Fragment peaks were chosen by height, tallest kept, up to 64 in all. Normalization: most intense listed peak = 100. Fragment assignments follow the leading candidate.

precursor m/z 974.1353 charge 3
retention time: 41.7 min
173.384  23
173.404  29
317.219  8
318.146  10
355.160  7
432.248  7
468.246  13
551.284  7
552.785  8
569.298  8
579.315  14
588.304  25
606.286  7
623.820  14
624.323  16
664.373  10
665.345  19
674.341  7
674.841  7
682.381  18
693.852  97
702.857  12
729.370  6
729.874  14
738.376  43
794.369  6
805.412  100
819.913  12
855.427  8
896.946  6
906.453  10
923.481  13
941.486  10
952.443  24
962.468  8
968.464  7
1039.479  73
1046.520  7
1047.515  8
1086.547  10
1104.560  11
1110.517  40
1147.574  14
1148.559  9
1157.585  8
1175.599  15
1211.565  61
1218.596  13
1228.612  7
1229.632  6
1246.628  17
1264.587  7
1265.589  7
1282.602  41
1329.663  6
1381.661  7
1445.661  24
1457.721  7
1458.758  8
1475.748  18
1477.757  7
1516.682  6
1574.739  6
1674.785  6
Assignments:
317.219 → y3
432.248 → y4
579.315 → y5
805.412 → y7
952.443 → y8
1039.479 → y9
1110.517 → y10
1211.565 → y11
606.286 → y11^2+
1282.602 → y12
1445.661 → y13
1516.682 → y14
1674.785 → y16
355.160 → b4
468.246 → b5
569.298 → b6
682.381 → b7
941.486 → b10
1104.560 → b11
1175.599 → b12
1246.628 → b13
1475.748 → b16
1046.520 → y10-64
1147.574 → y11-64
1218.596 → y12-64
1264.587 → y12-18
1265.589 → y12-17
1381.661 → y13-64
551.284 → b6-18
664.373 → b7-18
923.481 → b10-18
1086.547 → b11-18
1157.585 → b12-18
1228.612 → b13-18
1329.663 → b14-18
1457.721 → b16-18
968.464 → prec-17^3+
1047.515 → y10-64 iso1
Matches: {"APADITIGTTYAATGAYATASM(ox)PEFDGLK": "85%", "PAADITIGTTYAATGAYATASM(ox)PEFDGLK": "10%"}
Mods: oxidation on M22
Calculated monoisotopic mass: 2919.3848 Da
Precursor error: -0.3 ppm
Source protein: Leucine-specific-binding protein (livK, A0A0D8FQH3)
Position in protein: 39-67
Observed mass: 2919.384 Da

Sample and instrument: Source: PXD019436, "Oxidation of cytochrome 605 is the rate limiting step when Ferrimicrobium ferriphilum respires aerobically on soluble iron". The material is from Ferrimicrobium acidiphilum DSM 19497. Sample conditions: run type: fraction series; strain: DSM 19497; material: cells; fraction: basic reverse phase fraction 02. Digest: trypsin. The measurements used Orbitrap Fusion as the mass spectrometer and HCD for fragmentation.